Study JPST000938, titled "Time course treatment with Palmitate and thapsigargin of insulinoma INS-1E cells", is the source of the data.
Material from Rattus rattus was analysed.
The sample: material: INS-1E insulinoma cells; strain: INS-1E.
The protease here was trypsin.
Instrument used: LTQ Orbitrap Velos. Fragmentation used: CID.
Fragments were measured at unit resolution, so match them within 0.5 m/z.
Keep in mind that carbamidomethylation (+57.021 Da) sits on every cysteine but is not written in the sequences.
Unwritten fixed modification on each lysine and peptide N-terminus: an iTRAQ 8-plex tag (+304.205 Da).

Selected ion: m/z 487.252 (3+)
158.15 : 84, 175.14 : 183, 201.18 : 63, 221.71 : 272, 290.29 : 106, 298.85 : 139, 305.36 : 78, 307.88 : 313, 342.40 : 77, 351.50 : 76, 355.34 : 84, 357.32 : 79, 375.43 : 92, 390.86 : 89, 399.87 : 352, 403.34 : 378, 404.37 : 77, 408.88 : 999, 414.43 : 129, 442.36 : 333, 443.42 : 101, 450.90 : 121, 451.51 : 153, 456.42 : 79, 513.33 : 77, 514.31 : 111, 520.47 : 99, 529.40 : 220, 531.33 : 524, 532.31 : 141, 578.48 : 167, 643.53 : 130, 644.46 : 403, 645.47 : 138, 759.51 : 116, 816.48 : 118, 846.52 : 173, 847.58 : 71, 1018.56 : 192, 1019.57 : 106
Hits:
1. HGDSDLQLDR (prob. 99%)
PTMs: only the fixed ones
Formula: C53[13C]7H98N19[15N]O22
Calculated monoisotopic mass: 1458.7370 Da
Explained intensity: 84%
Source protein: Tubulin beta-5 chain (Tubb5, P69897)
Location: 37-46
Order taken from the database: G2-D3
Peak labels: y1+ 175.14 | y2+ 290.29 | y3+ 403.34 | y4+ 531.33 | y5+ 644.46 | y6+ 759.51 | y7+ 846.52 | y9+ 1018.56 | b1+ 442.36 | b1++ 221.71 | b3++ 307.88 | b4++ 351.50 | b5+ 816.48 | b5++ 408.88 | b7++ 529.40 | b9++ 643.53 | y1-NH3+ 158.15 | y4-H2O+ 513.33 | y4-NH3+ 514.31 | b5-H2O++ 399.87 | b6-H2O++ 456.42 | b7-H2O++ 520.47 | a1+ 414.43 | y3+ M+1 404.37 | b1+ M+1 443.42 | y4+ M+1 532.31 | y5+ M+1 645.47 | y7+ M+1 847.58 | y9+ M+1 1019.57